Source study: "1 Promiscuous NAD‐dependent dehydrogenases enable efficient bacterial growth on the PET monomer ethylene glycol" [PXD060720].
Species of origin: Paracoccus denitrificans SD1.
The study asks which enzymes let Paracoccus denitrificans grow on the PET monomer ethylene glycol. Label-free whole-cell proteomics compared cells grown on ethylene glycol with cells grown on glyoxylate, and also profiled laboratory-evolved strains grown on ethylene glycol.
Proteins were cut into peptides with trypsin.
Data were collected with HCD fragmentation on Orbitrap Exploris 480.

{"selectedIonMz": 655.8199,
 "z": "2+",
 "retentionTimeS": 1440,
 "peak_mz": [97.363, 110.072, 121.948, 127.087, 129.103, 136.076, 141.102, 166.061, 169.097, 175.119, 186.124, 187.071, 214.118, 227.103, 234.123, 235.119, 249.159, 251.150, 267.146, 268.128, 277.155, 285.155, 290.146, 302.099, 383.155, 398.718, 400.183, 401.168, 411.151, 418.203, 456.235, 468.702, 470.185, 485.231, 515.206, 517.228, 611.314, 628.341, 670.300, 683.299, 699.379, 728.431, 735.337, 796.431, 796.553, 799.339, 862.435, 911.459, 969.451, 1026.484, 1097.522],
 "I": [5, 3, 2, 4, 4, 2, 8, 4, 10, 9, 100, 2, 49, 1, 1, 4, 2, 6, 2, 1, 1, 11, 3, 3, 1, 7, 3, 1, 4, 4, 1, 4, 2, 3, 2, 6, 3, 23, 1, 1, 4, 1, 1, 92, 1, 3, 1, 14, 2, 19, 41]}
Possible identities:
1) NVADDPAPIQDR 99%
Modifications: none
Precursor mass error: -0.8 ppm
Matched intensity: 85%
Source protein: Fervidolysin, Serine peptidase, MEROPS family S08A (Pden_0950, A1B0L7)
Protein positions: 410-421
Order not fixed by the main ion series: N1-V2, P8-I9
Assigned peaks: 186.124 is a2, 796.431 is y7, 214.118 is b2, 1097.522 is y10, 628.341 is y5, 1026.484 is y9, 911.459 is y8, 285.155 is b3, 169.097 is PA internal, 175.119 is y1, 141.102 is PA-28 internal, 398.718 is y7^2+, 699.379 is y6, 418.203 is y3, 611.314 is y5-17, 302.099 is ADD internal, 290.146 is y2, 400.183 is b4, 267.146 is b3-18, 515.206 is b5, 187.071 is AD internal, 456.235 is y8^2+, 401.168 is VADD internal, 683.299 is b7, 268.128 is b3-17, 383.155 is b4-17